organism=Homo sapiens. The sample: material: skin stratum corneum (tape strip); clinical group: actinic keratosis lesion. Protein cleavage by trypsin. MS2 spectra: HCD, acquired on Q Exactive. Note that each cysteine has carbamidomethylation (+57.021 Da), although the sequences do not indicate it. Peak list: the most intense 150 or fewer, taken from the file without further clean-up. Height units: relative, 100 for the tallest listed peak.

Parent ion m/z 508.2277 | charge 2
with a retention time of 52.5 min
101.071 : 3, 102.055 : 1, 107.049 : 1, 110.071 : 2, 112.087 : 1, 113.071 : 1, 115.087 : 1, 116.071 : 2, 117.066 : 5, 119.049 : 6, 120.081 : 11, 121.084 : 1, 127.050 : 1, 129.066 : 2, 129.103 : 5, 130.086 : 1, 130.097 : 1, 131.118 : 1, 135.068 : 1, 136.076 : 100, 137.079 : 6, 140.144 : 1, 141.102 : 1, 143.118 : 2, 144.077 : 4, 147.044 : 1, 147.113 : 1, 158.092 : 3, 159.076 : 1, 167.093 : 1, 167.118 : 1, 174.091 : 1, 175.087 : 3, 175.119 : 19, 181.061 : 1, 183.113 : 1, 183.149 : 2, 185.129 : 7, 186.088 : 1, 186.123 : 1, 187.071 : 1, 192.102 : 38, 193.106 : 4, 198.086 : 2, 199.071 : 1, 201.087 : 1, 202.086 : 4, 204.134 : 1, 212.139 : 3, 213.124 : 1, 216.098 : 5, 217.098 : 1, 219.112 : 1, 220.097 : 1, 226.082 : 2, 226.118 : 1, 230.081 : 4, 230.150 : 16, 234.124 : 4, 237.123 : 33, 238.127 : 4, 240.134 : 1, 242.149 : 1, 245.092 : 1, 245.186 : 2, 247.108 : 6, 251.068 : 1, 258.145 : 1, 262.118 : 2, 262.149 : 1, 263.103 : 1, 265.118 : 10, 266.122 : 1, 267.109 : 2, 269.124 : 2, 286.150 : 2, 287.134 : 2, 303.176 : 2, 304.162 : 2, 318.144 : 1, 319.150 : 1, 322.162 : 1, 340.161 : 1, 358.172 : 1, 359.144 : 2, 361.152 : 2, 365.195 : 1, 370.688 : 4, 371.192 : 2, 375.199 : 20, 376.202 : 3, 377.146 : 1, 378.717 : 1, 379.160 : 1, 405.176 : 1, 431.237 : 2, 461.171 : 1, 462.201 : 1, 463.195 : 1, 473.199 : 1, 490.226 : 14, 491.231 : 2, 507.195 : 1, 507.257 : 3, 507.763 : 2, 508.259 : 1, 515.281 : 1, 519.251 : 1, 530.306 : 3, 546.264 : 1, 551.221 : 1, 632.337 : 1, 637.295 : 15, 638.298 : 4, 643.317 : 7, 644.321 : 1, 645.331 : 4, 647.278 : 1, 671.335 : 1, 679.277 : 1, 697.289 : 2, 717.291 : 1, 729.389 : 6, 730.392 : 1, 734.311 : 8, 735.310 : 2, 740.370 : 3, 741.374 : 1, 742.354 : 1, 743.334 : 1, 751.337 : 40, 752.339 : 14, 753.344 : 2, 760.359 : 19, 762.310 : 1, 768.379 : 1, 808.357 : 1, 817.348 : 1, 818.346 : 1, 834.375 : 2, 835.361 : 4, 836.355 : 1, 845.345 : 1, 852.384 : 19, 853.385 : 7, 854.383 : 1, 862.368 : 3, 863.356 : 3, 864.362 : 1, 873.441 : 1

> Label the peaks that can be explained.
y1 +R 175.119
y2 +E 304.162
y3 +A 375.199
y4 +D 490.226
y5 +F 637.295
y6 +N 751.337
y7 +T 852.384
b2 +YT 265.118
b3 +N 379.160
y1-NH3 158.092
y2-H2O 286.150
y2-NH3 287.134
y3-NH3 358.172
y4-NH3 473.199
y6-NH3 734.311
y7-H2O 834.375
y7-NH3 835.361
b2-H2O 247.108
b3-H2O 361.152
a2 237.123
DA-CO internal 159.076
DA internal 187.071
TN-H2O internal 198.086
AE internal 201.087
TN internal 216.098
NF-CO internal 234.124
NF internal 262.118
FD internal 263.103
NFD internal 377.146
E immonium 102.055
R-NH3 immonium 112.087
F immonium 120.081
Y immonium 136.076
F immonium isotope 121.084
Y immonium isotope 137.079
a2 isotope 238.127
b2 isotope 266.122
y3 isotope 376.202
y4 isotope 491.231
y5 isotope 638.298
y6-NH3 isotope 735.310
y6 isotope 752.339
y6 2nd isotope 753.344
y7 isotope 853.385
y7 2nd isotope 854.383

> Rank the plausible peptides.
YTNFDAER (confident, 99%)